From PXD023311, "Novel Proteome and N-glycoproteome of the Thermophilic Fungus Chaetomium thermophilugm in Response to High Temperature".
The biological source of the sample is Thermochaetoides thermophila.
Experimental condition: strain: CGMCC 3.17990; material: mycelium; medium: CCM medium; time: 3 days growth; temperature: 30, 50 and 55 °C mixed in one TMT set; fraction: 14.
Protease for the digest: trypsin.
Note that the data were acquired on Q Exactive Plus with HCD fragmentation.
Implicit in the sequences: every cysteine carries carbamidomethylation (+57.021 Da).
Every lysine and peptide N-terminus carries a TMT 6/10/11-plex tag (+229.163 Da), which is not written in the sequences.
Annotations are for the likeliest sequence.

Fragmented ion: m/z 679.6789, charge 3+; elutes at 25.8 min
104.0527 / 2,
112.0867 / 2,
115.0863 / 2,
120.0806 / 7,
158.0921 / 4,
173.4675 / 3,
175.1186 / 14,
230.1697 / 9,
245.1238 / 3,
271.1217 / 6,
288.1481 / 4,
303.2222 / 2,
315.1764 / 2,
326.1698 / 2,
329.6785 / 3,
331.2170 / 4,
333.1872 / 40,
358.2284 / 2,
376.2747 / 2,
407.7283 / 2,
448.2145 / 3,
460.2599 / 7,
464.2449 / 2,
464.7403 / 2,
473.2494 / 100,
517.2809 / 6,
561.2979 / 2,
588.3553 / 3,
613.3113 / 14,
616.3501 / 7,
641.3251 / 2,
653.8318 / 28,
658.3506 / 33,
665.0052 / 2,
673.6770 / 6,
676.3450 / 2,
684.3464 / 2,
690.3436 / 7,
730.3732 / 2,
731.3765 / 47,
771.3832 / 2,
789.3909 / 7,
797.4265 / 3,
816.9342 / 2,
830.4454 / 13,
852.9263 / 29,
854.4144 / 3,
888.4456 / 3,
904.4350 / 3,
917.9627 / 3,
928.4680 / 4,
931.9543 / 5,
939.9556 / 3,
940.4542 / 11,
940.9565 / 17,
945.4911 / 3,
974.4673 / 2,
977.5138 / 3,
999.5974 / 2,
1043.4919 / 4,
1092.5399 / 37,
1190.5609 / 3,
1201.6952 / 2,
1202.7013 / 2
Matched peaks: immonium M (104.0527); immonium R-NH3 (112.0867); immonium F (120.0806); y1-NH3 (158.0921); y1 (175.1186); intact tag (230.1697); y2-NH3 (245.1238); internal MR (288.1481); a1 (303.2222); y3-H2O (315.1764); internal PLD (326.1698); y6^2 (329.6785); b1 (331.2170); y3 (333.1872); y7^2 (407.7283); y4 (448.2145); b2 (460.2599); y8-H2O^2 (464.2449); y8-NH3^2 (464.7403); y8^2 (473.2494); b3 (517.2809); y5 (561.2979); a4 (588.3553); b4 (616.3501); y6-NH3 (641.3251); y11^2 (653.8318); y6 (658.3506); p-H2O^3 (673.6770); b10^2 (690.3436); b5 (731.3765); y14^2 (789.3909); y7-NH3 (797.4265); b6 (830.4454); b13^2 (852.9263); b14^2 (888.4456); y8-NH3 (928.4680); b15^2 (931.9543); y8 (945.4911); b7 (977.5138); y9-NH3 (1043.4919); b8 (1092.5399); y10-NH3 (1190.5609)
Proposed sequence: TEGVDVFDMRPLDASR
ID confidence: near certain
Modifications: only the fixed ones | Precursor error: -2.5 ppm | From protein: Cytochrome c oxidase subunit 4, mitochondrial (CTHT_0072400, G0SFW7) | Taxon: Chaetomium thermophilum | Order not shown by the fragments: none